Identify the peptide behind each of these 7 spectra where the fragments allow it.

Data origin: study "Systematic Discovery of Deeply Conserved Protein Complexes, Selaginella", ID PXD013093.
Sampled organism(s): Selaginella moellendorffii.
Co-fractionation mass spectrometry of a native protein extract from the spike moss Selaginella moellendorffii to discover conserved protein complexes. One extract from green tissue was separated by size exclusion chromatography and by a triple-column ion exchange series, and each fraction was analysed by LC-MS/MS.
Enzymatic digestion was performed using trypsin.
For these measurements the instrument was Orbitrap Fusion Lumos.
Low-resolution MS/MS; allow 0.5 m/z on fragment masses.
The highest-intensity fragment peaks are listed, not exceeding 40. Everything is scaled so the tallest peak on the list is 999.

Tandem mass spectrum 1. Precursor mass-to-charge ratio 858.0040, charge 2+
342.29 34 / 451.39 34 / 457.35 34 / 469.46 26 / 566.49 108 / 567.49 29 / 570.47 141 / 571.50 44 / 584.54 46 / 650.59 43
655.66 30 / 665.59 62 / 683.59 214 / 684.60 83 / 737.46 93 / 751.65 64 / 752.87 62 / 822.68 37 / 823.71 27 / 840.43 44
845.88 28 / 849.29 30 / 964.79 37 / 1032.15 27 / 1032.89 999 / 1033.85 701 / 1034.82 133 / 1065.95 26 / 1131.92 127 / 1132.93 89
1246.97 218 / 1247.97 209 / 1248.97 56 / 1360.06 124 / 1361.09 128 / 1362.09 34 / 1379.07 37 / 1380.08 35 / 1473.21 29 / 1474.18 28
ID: EIIIDVPLATSLIW[Trp->Kynurenin]K (confidence 90%)
Observed mass: 1713.993 Da; Order not shown by the fragments: E1-I2, P7-L8, S11-I13, W14-K15
Ions assigned: y5+ at 650.59, y6+ at 751.65, y7+ at 822.68, y9+ at 1032.89, y10+ at 1131.92, y11+ at 1246.97, y12+ at 1360.06, y13+ at 1473.21, b4+ at 469.46, b5+ at 584.54, b6+ at 683.59, b9+ at 964.79, b10+ at 1065.95, b13+ at 1379.07, b4-H2O+ at 451.39, b5-H2O+ at 566.49, b6-H2O+ at 665.59, b13-H2O+ at 1361.09, a6+ at 655.66, parent-H2O++ at 849.29, b6+ iso1 at 684.60, y9+ iso1 at 1033.85, y10+ iso1 at 1132.93, b13-H2O+ iso1 at 1362.09, b13+ iso1 at 1380.08, y13+ iso1 at 1474.18

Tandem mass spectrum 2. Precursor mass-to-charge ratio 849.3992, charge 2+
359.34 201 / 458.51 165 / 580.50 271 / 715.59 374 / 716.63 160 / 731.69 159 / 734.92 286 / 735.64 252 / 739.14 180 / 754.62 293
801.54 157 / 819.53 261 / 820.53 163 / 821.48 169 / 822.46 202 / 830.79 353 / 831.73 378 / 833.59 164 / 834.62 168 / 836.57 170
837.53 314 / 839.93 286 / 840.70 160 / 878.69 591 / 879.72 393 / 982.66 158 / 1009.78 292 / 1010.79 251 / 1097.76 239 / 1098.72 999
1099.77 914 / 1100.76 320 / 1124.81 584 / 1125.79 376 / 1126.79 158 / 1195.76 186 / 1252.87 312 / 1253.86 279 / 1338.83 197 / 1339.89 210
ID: LDSEGADMYDAAVALR picked at isotope +1 (confidence 99%)
Observed mass: 1696.784 Da (M+1 peak); Order not shown by the fragments: L1-D2, S3-E4, A14-R16
Ions assigned: y3+ at 359.34, y4+ at 458.51, y7+ at 715.59, y8+ at 878.69, y9+ at 1009.78, y10+ at 1124.81, y11+ at 1195.76, y12+ at 1252.87, y14++ at 734.92, b8+ at 819.53, b9+ at 982.66, b10+ at 1097.76, b13+ at 1338.83, b8-H2O+ at 801.54, parent-H2O++ at 839.93, y7+ iso1 at 716.63, b8+ iso1 at 820.53, y8+ iso1 at 879.72, y10+ iso1 at 1125.79, y12+ iso1 at 1253.86

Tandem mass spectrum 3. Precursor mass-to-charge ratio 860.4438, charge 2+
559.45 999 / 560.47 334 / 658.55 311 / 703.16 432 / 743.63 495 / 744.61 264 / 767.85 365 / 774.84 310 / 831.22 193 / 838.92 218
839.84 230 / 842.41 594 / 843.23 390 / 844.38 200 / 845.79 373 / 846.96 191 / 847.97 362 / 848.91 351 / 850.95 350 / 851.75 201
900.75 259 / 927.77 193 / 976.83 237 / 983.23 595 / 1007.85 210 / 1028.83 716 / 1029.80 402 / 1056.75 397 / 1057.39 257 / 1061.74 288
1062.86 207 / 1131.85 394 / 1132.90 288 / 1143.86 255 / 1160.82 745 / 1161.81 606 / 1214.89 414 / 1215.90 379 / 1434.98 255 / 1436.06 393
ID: NAVGYWGAEIVPSVEK picked at isotope +1 (confidence 85%)
Observed mass: 1718.873 Da (M+1 peak); Order not shown by the fragments: N1-A2, G4-Y5, G7-A8, E9-I10, P12-K16
Ions assigned: y5+ at 559.45, y6+ at 658.55, y8+ at 900.75, y10+ at 1028.83, y11+ at 1214.89, y13+ at 1434.98, y14++ at 767.85, b10+ at 1061.74, b11+ at 1160.82, parent-H2O++ at 850.95, y5+ iso1 at 560.47, y10+ iso1 at 1029.80, b10+ iso1 at 1062.86, b11+ iso1 at 1161.81, y11+ iso1 at 1215.90

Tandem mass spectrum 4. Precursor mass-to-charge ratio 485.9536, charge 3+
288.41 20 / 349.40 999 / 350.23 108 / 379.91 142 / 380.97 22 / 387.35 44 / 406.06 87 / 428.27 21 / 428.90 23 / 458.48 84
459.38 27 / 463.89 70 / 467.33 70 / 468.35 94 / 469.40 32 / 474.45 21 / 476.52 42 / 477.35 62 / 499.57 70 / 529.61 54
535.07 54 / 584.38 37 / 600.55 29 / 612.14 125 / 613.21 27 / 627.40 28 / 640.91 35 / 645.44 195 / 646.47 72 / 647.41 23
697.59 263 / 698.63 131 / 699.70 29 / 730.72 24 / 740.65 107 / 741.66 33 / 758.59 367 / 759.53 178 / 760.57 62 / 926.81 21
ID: TMLDALLPAAAVLR picked at isotope +1 (confidence 99%)
Observed mass: 1454.839 Da (M+1 peak); Order not shown by the fragments: T1-M2, L3-L6, L13-R14
Ions assigned: y2+ at 288.41, y3+ at 387.35, y4+ at 458.48, y5+ at 529.61, y6+ at 600.55, y7+ at 697.59, y7++ at 349.40, y8++ at 406.06, y12++ at 612.14, b6+ at 645.44, b7+ at 758.59, b7++ at 379.91, b9++ at 463.89, b10++ at 499.57, b11++ at 535.07, b6-H2O+ at 627.40, y4+ iso1 at 459.38, b6+ iso1 at 646.47, y7+ iso1 at 698.63, b7+ iso1 at 759.53

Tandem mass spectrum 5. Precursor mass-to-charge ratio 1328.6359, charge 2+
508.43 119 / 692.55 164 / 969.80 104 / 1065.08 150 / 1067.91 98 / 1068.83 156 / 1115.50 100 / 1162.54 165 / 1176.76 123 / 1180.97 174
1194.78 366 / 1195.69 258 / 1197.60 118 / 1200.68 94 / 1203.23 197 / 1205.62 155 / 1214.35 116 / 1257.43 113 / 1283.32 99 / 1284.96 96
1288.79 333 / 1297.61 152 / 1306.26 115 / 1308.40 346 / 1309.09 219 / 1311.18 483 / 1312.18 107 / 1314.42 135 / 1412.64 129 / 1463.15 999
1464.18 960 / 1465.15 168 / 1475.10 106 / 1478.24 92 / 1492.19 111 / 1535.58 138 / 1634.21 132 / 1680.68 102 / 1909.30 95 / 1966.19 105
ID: DEEDIM[Oxidation]GW[Dioxidation]GLPNAIDFIALSFVR (confidence 30%)
Observed mass: 2655.257 Da
Ions assigned: y4+ at 508.43, y6+ at 692.55, y9+ at 1067.91, y10+ at 1180.97, y13+ at 1463.15, b10+ at 1194.78, b10-H2O+ at 1176.76, b10+ iso1 at 1195.69, y13+ iso1 at 1464.18

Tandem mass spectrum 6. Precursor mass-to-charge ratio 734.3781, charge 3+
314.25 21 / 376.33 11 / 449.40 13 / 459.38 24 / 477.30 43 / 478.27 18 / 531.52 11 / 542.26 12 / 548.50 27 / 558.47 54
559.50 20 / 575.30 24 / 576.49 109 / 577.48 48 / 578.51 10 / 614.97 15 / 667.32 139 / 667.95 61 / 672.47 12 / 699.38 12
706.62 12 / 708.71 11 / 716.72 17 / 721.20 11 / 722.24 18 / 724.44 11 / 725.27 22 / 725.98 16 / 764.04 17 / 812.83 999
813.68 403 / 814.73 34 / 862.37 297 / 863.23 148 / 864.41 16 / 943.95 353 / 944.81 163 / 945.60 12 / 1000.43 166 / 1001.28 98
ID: SLLYVPGM[Oxidation]APLSHEENQGLK picked at isotope +2 (confidence 50%); or SLLYVPGM[Oxidation]APLSHEEN[Deamidated]QGLK picked at isotope +1 (confidence 30%); or SLLYVPGM[Oxidation]APLSHEENQ[Deamidated]GLK picked at isotope +1 (confidence 10%)
Deamidation and a 13C precursor both add about 1 Da.
Observed mass: 2200.112 Da (M+2 peak)
Ions assigned under the best match: y15++ at 812.83, y16++ at 862.37, y16+++ at 575.30, y17++ at 943.95, y18++ at 1000.43, y18+++ at 667.32, b3+ at 314.25, b4+ at 477.30, b5+ at 576.49, b4-H2O+ at 459.38, b5-H2O+ at 558.47, a5+ at 548.50, b4+ iso1 at 478.27, b5+ iso1 at 577.48

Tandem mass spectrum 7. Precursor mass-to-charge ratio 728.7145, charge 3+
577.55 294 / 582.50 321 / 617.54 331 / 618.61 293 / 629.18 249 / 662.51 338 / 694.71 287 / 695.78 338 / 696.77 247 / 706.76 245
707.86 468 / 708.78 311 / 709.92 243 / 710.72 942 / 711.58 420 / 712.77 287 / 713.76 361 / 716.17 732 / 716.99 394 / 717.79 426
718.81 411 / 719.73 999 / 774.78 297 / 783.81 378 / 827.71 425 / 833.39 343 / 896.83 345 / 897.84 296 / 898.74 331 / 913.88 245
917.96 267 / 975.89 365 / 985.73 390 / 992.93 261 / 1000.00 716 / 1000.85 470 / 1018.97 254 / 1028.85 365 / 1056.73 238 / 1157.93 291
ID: IAYSTVEAGKDTSELVQGVSK picked at isotope +2 (confidence 98%)
Observed mass: 2183.122 Da (M+2 peak); Order not shown by the fragments: I1-A2, S4-S13, E14-L15, G18-S20
Ions assigned: y6+ at 617.54, y18++ at 917.96, y19++ at 1000.00, b13++ at 662.51, b15++ at 783.81, b16++ at 833.39, b17++ at 896.83, b20++ at 1018.97